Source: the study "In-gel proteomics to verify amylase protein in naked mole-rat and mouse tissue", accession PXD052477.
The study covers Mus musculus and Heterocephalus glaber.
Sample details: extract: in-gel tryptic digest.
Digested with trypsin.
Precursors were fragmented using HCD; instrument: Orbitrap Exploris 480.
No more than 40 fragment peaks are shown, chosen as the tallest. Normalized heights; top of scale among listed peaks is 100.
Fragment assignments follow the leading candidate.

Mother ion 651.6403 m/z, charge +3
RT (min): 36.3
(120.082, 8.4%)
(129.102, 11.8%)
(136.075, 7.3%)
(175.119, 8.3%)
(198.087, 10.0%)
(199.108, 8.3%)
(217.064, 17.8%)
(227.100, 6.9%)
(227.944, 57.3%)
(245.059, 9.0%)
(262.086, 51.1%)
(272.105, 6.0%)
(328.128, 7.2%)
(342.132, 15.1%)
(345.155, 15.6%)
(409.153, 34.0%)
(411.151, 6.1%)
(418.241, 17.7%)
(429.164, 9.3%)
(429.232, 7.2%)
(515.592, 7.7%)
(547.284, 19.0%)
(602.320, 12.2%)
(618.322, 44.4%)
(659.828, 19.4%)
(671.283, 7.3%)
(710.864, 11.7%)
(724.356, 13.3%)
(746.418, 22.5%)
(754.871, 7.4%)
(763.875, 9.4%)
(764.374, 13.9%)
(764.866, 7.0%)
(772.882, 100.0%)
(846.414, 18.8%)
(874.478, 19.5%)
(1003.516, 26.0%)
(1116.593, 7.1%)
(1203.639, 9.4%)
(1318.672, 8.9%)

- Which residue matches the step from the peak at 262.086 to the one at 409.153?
  Taking the difference yields 147.067, in agreement with phenylalanine (F), residue mass 147.068.

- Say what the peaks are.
  y1 +R: 175.119
y4 +SVG: 418.241
y5 +E: 547.284
y6 +A: 618.322
y7 +K: 746.418
y8 +Q: 874.478
y9 +E: 1003.516
y10 +L: 1116.593
y11 +S: 1203.639
y11++: 602.320
y12 +D: 1318.672
y12++: 659.828
y13++ +E: 724.356
y14++ +P: 772.882
y14+++: 515.592
y15++ +F: 846.414
b2 +M(+15.99)N: 262.086
b3 +F: 409.153
y8-NH3++: 429.232
y14-H2O++: 763.875
y14-NH3++: 764.374
b2-CH4SO: 198.087
b2-NH3: 245.059
b3-CH4SO: 345.155
int(PED): 342.132
int(PEDS): 429.164
Imm-F: 120.082

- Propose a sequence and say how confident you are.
  M(+15.99)NFPEDSLEQKAESVGR (confidence 99%)